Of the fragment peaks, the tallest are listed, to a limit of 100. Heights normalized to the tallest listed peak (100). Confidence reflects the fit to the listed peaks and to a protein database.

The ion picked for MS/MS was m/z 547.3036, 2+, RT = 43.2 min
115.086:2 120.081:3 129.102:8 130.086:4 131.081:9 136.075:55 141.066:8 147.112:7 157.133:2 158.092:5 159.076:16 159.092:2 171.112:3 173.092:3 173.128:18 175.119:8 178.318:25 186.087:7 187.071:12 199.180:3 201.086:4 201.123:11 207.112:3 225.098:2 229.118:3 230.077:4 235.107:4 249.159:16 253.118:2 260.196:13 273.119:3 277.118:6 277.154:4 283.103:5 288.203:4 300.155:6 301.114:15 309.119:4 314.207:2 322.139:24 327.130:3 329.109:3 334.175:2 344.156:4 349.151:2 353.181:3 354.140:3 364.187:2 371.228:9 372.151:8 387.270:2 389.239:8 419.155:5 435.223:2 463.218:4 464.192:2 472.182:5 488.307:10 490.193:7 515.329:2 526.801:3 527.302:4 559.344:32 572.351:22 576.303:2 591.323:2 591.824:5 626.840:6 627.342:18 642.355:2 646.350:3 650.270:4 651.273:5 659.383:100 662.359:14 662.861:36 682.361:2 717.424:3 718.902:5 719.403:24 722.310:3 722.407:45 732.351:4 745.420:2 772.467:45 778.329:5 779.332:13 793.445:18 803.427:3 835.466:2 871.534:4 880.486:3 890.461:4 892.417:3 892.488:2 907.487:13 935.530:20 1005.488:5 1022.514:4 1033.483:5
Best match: SAYISGQVIR, probability 0.75; alternatively SAYISGQVLR, probability 0.25
The sequence fits with Ile and with Leu.
Fragment assignments (top candidate): 659.38 -> y6; 136.08 -> imm Y; 772.47 -> y7; 322.14 -> b3; 572.35 -> y5; 935.53 -> y8; 159.08 -> b2; 131.08 -> a2; 141.07 -> b2-H2O; 175.12 -> y1; 158.09 -> y1-NH3; 288.20 -> y2; 273.12 -> int. SGQ; 364.19 -> int. YIS; 387.27 -> y3; 435.22 -> b4; 642.36 -> y6-NH3; 515.33 -> y4

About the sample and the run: Sample details: organism: Homo sapiens; method: Orbitrap Fusion Lumos, trypsin digest, EThcD. The digesting enzyme was trypsin. The fragmentation method was HCD.